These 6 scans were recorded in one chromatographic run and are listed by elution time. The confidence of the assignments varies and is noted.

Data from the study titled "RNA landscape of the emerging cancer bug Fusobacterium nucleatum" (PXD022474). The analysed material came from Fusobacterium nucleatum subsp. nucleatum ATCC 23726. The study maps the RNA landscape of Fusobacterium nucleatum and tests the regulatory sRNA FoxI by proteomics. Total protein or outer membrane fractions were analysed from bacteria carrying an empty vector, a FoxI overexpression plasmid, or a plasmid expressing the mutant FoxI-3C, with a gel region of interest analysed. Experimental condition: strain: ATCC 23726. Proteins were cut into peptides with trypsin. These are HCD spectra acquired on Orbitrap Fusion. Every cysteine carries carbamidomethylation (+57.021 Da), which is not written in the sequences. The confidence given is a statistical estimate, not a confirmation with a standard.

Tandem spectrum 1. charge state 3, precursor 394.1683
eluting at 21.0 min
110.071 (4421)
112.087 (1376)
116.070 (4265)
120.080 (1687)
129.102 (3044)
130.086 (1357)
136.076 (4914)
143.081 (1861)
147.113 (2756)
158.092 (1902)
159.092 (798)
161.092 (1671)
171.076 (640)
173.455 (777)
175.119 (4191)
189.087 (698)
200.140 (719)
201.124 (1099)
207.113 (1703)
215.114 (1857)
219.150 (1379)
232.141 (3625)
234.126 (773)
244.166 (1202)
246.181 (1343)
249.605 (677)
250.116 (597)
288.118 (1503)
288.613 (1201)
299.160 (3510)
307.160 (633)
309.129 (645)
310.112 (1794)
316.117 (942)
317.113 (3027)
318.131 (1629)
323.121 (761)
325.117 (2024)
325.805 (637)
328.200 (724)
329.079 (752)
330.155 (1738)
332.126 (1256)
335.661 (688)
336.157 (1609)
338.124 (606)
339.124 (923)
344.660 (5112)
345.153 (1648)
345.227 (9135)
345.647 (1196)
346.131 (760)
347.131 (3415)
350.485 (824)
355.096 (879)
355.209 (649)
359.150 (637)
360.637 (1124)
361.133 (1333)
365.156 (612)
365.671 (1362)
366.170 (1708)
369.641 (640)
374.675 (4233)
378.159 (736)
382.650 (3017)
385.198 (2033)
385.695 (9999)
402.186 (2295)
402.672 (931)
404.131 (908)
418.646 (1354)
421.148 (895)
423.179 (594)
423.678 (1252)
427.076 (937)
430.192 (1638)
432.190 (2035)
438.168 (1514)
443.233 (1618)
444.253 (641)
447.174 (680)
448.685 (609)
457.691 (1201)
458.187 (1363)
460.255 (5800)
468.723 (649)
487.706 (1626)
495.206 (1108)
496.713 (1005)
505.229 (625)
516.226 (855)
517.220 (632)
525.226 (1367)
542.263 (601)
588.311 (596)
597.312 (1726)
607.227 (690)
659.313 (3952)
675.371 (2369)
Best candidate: STEDLHDLGR + a calcium ion in place of two protons (+37.947 Da) (site open)
Posterior probability: 90%
Peaks accounted for:
110.071	imm H
112.087	imm R-NH3
158.092	y1-NH3+
161.092	a2+
171.076	b2-H2O+
175.119	y1+
189.087	b2+
215.114	y2-NH3+
232.141	y2+
299.160	y5++
318.131	b3+
328.200	y3-NH3+
345.227	y3+
361.133	b6++
418.646	b7++
423.179	y7-H2O++
423.678	y7-NH3++
432.190	y7++
443.233	y4-NH3+
460.255	y4+
487.706	y8-H2O++
496.713	y8++
597.312	y5+

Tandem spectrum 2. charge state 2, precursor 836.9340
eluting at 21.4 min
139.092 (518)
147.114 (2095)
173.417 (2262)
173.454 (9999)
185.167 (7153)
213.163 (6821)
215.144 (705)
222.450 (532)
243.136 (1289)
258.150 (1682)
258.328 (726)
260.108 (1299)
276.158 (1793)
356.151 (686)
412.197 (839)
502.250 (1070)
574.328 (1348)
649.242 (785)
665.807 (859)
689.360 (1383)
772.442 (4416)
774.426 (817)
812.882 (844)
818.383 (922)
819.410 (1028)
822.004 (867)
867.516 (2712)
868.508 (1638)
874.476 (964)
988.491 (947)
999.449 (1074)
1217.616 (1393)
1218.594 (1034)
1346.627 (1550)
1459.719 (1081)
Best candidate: IVIENDNGKDNALEK as its M+1 isotope
Posterior probability: 99%
Peaks accounted for:
147.114	y1+
185.167	a2+
213.163	b2+
243.136	int IE
258.150	y2-H2O+
276.158	y2+
574.328	y5+
689.360	y6+
874.476	y8+
1346.627	y12+
1459.719	y13+

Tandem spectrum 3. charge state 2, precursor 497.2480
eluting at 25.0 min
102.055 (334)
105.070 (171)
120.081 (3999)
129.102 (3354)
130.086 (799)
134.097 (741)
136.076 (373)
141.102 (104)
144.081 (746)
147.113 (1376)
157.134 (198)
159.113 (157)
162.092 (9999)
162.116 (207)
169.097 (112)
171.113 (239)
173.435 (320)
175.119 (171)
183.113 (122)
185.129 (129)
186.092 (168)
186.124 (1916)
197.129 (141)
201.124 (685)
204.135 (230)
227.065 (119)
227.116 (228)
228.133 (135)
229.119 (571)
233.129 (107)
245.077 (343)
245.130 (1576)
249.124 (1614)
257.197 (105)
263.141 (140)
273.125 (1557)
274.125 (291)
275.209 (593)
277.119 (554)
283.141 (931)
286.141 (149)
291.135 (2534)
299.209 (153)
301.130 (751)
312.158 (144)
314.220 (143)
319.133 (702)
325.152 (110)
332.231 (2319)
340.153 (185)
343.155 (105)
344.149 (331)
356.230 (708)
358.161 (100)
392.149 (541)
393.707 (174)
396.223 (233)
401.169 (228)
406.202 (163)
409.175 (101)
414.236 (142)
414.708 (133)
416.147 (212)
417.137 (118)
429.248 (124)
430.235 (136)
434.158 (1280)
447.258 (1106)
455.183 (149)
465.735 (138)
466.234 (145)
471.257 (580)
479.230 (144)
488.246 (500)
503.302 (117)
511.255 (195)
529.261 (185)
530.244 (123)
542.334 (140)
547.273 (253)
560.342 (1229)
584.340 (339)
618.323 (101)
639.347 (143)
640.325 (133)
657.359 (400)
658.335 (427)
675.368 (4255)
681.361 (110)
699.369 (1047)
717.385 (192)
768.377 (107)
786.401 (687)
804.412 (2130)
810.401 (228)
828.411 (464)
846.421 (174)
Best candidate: [+42.0106]-FEDLDGKK
Posterior probability: 85%
Other possibilities: something unlisted, 15%
Peaks accounted for:
102.055	imm E
120.081	imm F
129.102	y1-H2O+
130.086	y1-NH3+
147.113	y1+
162.092	a1+
186.124	int GK
201.124	int DL-CO
227.065	int ED-H2O
229.119	int DL
245.077	int ED
257.197	y2-H2O+
275.209	y2+
286.141	int LDG
291.135	a2+
314.220	y3-H2O+
319.133	b2+
332.231	y3+
340.153	int EDL-H2O
344.149	int DLD
358.161	int EDL
393.707	y7-H2O++
401.169	int DLDG
414.236	int LDGK
416.147	b3-H2O+
429.248	y4-H2O+
430.235	y4-NH3+
434.158	b3+
447.258	y4+
488.246	prec-H2O++
542.334	y5-H2O+
560.342	y5+
657.359	y6-H2O+
675.368	y6+
786.401	y7-H2O+
804.412	y7+

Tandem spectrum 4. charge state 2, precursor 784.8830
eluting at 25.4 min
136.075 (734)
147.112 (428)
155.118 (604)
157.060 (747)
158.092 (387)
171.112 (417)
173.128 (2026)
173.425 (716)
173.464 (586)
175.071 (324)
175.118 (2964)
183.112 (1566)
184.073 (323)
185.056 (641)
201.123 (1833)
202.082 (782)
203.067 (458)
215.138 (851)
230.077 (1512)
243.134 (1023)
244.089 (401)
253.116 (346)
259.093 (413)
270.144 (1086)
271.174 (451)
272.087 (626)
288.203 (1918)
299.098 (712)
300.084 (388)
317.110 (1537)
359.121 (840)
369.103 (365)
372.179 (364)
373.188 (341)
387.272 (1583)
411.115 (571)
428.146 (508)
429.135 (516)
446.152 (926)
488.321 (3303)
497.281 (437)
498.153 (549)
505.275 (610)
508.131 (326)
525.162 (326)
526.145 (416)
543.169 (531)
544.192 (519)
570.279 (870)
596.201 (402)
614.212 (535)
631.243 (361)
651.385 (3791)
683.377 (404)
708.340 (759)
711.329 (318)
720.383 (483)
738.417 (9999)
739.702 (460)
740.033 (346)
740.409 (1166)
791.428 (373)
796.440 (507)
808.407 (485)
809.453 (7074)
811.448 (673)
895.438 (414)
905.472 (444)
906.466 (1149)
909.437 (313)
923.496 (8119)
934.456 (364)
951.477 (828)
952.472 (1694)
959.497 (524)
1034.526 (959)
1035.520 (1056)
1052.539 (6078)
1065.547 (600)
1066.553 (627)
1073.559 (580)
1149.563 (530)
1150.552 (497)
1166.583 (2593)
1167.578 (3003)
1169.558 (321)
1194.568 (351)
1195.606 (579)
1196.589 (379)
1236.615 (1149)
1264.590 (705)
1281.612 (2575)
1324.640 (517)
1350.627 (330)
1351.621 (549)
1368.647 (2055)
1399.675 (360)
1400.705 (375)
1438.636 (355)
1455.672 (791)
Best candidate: LSSN[+0.9840]NENASYTVLR
Posterior probability: 55%
Other possibilities: LSSNN[+0.9840]ENASYTVLR, 40%
Peaks accounted for under the best match:
136.075	imm Y
157.060	int SS-H2O
158.092	y1-NH3+
173.128	a2+
175.071	int SS
175.118	y1+
183.112	b2-H2O+
185.056	int SN[+0.9840]-H2O
201.123	b2+
202.082	int N[+0.9840]N-CO
203.067	int SN[+0.9840]
230.077	int N[+0.9840]N
270.144	b3-H2O+
271.174	y2-NH3+
288.203	y2+
299.098	int SN[+0.9840]N-H2O
317.110	int SN[+0.9840]N
359.121	int N[+0.9840]NE
387.272	y3+
446.152	int SN[+0.9840]NE
488.321	y4+
651.385	y5+
738.417	y6+
809.453	y7+
906.466	y8-NH3+
923.496	y8+
1034.526	y9-H2O+
1035.520	y9-NH3+
1052.539	y9+
1149.563	y10-NH3+
1166.583	y10+
1167.578	y10+ iso1
1264.590	y11-NH3+
1281.612	y11+
1350.627	y12-H2O+
1351.621	y12-NH3+
1368.647	y12+
1438.636	y13-NH3+
1455.672	y13+

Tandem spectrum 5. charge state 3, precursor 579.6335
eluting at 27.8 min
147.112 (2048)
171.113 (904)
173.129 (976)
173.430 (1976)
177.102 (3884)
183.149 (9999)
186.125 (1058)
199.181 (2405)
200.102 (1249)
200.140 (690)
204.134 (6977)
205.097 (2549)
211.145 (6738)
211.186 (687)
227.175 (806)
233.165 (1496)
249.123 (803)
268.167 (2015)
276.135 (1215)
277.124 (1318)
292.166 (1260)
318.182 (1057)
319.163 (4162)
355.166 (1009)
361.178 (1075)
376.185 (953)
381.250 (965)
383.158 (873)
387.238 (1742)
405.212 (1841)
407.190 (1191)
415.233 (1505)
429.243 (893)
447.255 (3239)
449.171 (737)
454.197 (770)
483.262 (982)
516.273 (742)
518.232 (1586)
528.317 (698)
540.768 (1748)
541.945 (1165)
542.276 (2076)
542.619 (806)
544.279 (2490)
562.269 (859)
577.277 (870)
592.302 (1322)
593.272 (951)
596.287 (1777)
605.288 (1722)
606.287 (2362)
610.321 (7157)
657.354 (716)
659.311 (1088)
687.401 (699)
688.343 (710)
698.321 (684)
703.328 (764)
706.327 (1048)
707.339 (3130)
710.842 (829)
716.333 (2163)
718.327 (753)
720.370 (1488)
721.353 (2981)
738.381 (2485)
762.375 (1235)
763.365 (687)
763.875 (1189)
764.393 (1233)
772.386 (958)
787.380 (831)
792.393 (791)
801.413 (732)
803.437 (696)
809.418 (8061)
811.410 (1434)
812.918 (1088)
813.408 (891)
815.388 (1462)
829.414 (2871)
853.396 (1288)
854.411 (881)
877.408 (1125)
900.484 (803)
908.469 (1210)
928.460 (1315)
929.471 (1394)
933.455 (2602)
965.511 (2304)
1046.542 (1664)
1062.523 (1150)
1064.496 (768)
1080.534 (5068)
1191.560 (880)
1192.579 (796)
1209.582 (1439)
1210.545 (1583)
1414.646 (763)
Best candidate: LPLGFEN[+0.9840]GVAQYKDGK
Posterior probability: 99%
Peaks accounted for:
147.112	y1+
171.113	int LG
177.102	int GF-CO
183.149	a2+
186.125	y2-H2O+
200.102	int AQ
204.134	y2+
205.097	int GF
211.145	b2+
268.167	int PLG
292.166	int YK
318.182	int LGF
319.163	y3+
361.178	y6-NH3++
381.250	b4+
405.212	y7++
407.190	int YKD
415.233	int PLGF
429.243	y4-H2O+
447.255	y4+
483.262	y9++
528.317	b5+
540.768	y10++
544.279	int PLGFE
592.302	y5-H2O+
596.287	y11-H2O++
605.288	y11++
610.321	y5+
657.354	b6+
698.321	y13-H2O++
707.339	y13++
720.370	y6-H2O+
721.353	y6-NH3+
738.381	y6+
763.875	y14++
772.386	b7+
787.380	b15-NH3++
792.393	y7-NH3+
801.413	a8+
809.418	y7+
811.410	b8-H2O+
829.414	b8+
900.484	a9+
908.469	y8+
928.460	b9+
929.471	b9+ iso1
965.511	y9+
1062.523	y10-H2O+
1080.534	y10+
1191.560	y11-H2O+
1209.582	y11+

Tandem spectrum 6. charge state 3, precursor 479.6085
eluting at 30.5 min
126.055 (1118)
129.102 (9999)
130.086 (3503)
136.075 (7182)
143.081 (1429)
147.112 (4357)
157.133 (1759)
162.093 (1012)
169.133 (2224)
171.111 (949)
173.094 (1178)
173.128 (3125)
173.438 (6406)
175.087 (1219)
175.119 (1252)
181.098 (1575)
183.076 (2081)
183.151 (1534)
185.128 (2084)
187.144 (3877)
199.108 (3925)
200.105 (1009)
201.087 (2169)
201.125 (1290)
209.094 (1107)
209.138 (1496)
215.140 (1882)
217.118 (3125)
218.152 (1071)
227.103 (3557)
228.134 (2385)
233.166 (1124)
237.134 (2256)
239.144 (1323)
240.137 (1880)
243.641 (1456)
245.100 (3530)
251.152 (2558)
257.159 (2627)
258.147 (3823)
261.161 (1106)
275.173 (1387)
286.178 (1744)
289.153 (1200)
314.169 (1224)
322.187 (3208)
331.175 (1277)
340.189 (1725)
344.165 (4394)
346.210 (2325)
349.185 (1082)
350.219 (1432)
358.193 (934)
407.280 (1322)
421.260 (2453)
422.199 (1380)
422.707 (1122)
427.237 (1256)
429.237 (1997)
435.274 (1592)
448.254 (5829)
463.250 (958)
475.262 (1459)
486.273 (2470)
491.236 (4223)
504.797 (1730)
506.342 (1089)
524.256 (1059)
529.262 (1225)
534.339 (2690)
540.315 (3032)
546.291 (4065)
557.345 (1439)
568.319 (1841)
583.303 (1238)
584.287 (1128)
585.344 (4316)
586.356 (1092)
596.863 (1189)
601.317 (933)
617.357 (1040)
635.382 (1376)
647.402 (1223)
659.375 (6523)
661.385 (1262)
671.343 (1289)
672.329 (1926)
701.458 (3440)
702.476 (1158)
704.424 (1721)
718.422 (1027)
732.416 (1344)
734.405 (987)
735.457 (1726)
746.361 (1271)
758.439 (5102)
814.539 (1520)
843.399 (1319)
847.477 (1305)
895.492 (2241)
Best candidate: [+42.0106]-TTLALHVIAEAQK
Posterior probability: 90%
Peaks accounted for:
129.102	y1-H2O+
130.086	y1-NH3+
147.112	y1+
217.118	a2+
227.103	b2-H2O+
257.159	y2-H2O+
258.147	y2-NH3+
275.173	y2+
286.178	int TLA
314.169	int IAE
322.187	int ALH
340.189	b6++
346.210	y3+
350.219	int LHV
358.193	b3+
429.237	b4+
435.274	int LALH
448.254	y8++
504.797	y9++
529.262	y5-NH3+
540.315	y10++
546.291	y5+
596.863	y11++
659.375	y6+
758.439	y7+
895.492	y8+